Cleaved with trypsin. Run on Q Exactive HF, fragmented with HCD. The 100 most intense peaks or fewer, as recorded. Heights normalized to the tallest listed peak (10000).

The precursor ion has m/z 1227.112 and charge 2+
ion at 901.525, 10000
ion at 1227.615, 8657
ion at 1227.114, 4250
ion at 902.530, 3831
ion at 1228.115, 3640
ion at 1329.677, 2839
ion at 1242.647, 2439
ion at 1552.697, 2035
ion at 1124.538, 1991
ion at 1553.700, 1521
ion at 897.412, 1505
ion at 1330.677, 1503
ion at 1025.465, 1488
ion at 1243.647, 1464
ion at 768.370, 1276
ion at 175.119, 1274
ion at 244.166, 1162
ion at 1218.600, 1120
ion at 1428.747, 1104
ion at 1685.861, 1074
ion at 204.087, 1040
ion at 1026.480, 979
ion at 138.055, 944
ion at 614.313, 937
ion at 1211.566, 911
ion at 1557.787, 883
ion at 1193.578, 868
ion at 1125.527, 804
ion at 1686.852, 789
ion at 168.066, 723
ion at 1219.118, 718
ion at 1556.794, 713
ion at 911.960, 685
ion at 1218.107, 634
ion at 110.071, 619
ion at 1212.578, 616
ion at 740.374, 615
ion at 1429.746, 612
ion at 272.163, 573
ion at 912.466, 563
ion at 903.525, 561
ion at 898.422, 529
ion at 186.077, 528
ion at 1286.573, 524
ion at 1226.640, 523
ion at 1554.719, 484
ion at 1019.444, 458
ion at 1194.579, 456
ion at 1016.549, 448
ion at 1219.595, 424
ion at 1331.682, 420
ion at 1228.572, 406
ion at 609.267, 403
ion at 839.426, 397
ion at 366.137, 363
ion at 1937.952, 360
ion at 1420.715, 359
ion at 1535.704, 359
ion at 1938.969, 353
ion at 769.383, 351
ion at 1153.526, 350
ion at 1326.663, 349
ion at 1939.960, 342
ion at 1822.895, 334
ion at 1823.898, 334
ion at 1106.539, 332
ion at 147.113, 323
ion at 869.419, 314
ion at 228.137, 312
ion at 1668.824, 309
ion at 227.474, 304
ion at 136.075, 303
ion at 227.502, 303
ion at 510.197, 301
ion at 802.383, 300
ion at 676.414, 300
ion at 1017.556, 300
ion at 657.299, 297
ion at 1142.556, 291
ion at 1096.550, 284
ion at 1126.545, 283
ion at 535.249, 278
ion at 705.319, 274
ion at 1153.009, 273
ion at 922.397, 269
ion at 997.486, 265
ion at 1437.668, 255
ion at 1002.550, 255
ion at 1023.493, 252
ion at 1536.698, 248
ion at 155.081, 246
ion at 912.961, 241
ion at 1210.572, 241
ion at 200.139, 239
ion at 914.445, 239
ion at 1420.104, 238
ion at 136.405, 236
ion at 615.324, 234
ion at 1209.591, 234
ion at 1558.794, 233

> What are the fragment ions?
175.119: y1, 676.414: y5, 901.525: y8, 1016.549: y9, 1242.647: y11, 1329.677: y12, 1428.747: y13, 1556.794: y14, 1685.861: y15, 1822.895: y16, 911.960: y16²⁺, 1937.952: y17, 272.163: b3, 768.370: b7, 897.412: b8, 1025.465: b9, 1124.538: b10, 1211.566: b11, 1437.668: b13, 1552.697: b14, 1668.824: y15-NH3, 1106.539: b10-H2O, 1193.578: b11-H2O, 244.166: a3, 740.374: a7, 869.419: a8, 1096.550: a10, 1218.107: parent-H2O²⁺, 1218.600: parent-NH3²⁺, 1227.114: parent²⁺, 155.081: internal PG, 510.197: internal DHEQ, 110.071: H immonium, 898.422: b8 isotope, 902.530: y8 isotope, 903.525: y8 2nd isotope, 912.466: y16²⁺ isotope, 912.961: y16²⁺ 2nd isotope, 1017.556: y9 isotope, 1194.579: b11-H2O isotope, 1212.578: b11 isotope, 1227.615: parent²⁺ isotope, 1228.115: parent²⁺ 2nd isotope, 1243.647: y11 isotope, 1330.677: y12 isotope, 1331.682: y12 2nd isotope, 1429.746: y13 isotope, 1553.700: b14 isotope, 1557.787: y14 isotope, 1558.794: y14 2nd isotope, 1686.852: y15 isotope, 1823.898: y16 isotope, 1938.969: y17 isotope, 1939.960: y17 2nd isotope

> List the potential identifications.
GLTMLDHEQVSPEDPGAQFLIR
Match probability: 99%

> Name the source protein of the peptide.
SUMO-activating enzyme subunit 1 (SAE1, A2VE14), residues 62 to 83.

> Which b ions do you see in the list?
b3, b7, b8, b9, b10, b11, b13 and b14.

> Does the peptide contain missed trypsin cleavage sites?
No.

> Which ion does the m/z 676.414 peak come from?
m/z 676.414 is y5: the last 5 residues (QFLIR), charge 1+.